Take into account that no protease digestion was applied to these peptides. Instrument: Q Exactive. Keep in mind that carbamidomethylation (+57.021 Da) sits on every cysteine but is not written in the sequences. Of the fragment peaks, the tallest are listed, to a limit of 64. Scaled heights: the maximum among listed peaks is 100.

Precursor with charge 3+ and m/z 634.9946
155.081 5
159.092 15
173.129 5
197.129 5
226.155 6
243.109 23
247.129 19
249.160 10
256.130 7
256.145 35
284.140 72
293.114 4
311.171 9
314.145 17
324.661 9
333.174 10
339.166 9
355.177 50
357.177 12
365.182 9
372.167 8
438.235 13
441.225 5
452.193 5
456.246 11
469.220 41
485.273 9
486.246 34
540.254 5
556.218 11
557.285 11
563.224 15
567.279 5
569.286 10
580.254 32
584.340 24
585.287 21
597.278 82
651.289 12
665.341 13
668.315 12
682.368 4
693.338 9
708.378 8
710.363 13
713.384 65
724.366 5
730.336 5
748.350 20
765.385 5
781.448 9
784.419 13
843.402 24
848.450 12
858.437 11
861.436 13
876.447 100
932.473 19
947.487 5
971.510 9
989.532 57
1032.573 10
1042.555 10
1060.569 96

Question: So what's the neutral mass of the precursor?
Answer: Evaluating 3 × (m/z − 1.00728) gives 1901.962 Da.

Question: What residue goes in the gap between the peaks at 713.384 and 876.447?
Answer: The interval measures 163.063 and matches tyrosine (Y), residue mass 163.063.

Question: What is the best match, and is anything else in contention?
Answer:
1. KPGTTVEYLAPWANQID | firm, 99%

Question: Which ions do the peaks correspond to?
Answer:
159.092 → immonium W
226.155 → b2
247.129 → y2
256.130 → int(PGT)
314.145 → int(ANQ)
355.177 → int(APW)
357.177 → y3-H2O
372.167 → int(WAN)
456.246 → int(PGTTV)
469.220 → int(PWAN)
485.273 → b5
584.340 → b6
585.287 → int(PGTTVE)
597.278 → int(PWANQ)
710.363 → int(PWANQI)
713.384 → b7
843.402 → y7
848.450 → a8
858.437 → b8-H2O
876.447 → b8
989.532 → b9
1032.573 → a10
1042.555 → b10-H2O
1060.569 → b10

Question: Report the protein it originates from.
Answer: Ribulose-phosphate 3-epimerase (Rpe, Q8VEE0, Mus musculus), residues 120 to 136.

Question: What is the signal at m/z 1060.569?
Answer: The m/z 1060.569 peak is b10, meaning the first 10 residues (KPGTTVEYLA), charge 1+.

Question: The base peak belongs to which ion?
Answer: It is b8 at m/z 876.447: the first 8 residues (KPGTTVEY), charge 1+.

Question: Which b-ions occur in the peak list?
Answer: b2, b5, b6, b7, b8, b9 and b10.